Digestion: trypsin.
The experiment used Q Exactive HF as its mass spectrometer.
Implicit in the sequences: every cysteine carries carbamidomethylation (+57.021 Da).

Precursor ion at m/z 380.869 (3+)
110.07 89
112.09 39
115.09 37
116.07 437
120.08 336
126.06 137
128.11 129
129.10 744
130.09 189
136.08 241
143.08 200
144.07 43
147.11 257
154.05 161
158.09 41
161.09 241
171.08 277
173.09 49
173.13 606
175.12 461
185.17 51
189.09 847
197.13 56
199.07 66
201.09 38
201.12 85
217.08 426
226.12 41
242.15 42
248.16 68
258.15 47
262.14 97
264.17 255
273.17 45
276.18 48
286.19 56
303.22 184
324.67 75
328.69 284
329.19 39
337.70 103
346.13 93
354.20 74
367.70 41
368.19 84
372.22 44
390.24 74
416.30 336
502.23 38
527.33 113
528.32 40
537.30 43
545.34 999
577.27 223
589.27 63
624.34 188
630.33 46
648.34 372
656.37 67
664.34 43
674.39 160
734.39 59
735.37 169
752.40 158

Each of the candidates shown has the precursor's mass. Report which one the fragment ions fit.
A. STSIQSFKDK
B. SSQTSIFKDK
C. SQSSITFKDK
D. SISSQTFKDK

(A)

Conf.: confident
Assignments:
imm. F	120.08
y1-H2O+	129.10
y1-NH3+	130.09
y1+	147.11
a2+	161.09
b2-H2O+	171.08
b2+	189.09
y2+	262.14
y6-H2O++	367.70
y6-NH3++	368.19
y3+	390.24
y4+	537.30
y5+	624.34
y6-H2O+	734.39
y6-NH3+	735.37
y6+	752.40